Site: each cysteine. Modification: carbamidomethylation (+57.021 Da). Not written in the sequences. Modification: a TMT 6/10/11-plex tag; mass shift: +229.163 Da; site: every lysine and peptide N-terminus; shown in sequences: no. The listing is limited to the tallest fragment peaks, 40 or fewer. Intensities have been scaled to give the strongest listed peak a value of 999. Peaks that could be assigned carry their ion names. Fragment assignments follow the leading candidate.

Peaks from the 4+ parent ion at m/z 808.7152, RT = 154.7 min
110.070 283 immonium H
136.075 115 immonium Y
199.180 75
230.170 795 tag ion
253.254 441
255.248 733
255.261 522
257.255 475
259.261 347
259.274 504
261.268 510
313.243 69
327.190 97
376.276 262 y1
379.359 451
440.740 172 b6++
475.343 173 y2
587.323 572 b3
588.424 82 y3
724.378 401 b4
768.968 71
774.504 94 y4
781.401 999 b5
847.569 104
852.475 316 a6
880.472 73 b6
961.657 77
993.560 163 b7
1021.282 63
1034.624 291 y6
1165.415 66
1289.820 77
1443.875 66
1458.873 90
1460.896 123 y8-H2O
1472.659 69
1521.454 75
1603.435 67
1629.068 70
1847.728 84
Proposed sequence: ELDHGVLIVGYGVDGSKPYWIVK (confidence 90%)
Modified residues: only the fixed ones; Formula: C144[13C]12H242N31[15N]3O39; Theoretical neutral mass: 3230.8312 Da; Error: +0.2 ppm; Intensity explained: 49%; Bonds covered: 10 of 22; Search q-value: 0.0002; Protein: Cathepsin F (MGAL_10B019007, A0A8B6GN74); Species: Mytilus galloprovincialis; Measured neutral mass: 3230.832 Da; Order not fixed by the main ion series: E1-D3, I8-K17, P18-Y19

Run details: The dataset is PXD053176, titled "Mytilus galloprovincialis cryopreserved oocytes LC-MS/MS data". The sample was sourced from Mytilus galloprovincialis. Experimental condition: material: oocytes; multiplexed conditions: seawater control, DMSO 1.5 M, ethylene glycol 1.5 M, each cryoprotectant with flash freezing or monitored slow freezing; fraction: 7. enzyme=trypsin. Mass spectrometer used: LTQ Orbitrap Elite.